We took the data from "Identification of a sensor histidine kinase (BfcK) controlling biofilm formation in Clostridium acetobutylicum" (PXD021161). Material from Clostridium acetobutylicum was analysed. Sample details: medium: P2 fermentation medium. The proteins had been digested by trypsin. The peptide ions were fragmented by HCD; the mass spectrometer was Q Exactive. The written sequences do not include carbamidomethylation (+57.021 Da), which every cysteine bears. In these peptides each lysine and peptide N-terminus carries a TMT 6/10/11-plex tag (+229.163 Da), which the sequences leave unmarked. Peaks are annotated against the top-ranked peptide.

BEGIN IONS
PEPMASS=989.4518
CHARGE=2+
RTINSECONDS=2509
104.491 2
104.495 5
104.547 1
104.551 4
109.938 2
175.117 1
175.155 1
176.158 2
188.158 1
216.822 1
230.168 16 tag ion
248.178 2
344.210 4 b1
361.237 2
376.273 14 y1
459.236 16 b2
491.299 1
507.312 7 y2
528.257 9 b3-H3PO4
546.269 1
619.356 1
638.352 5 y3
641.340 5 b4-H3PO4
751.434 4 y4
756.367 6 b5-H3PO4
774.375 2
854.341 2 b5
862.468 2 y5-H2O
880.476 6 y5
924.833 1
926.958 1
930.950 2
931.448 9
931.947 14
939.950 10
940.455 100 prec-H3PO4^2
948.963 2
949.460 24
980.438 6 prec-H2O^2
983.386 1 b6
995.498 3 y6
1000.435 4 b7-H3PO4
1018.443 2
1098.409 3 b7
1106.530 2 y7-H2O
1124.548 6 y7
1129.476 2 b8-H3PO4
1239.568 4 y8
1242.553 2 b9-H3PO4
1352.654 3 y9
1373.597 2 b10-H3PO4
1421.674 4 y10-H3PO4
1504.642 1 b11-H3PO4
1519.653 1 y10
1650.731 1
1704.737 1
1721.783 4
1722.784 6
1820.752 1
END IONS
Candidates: {"NDS(+79.97)IDEDELMMK": "99%"}
Modifications: phosphorylation on S3
Formula: C73[13C]8H135N16[15N]2O32PS2
Theoretical neutral mass: 1976.8878 Da
Error: +0.6 ppm
Share of listed intensity explained: 69%
Source protein: Probable transcriptional regulatory protein CA_C2295 (CA_C2295, Q97GS1)
Location: 145-156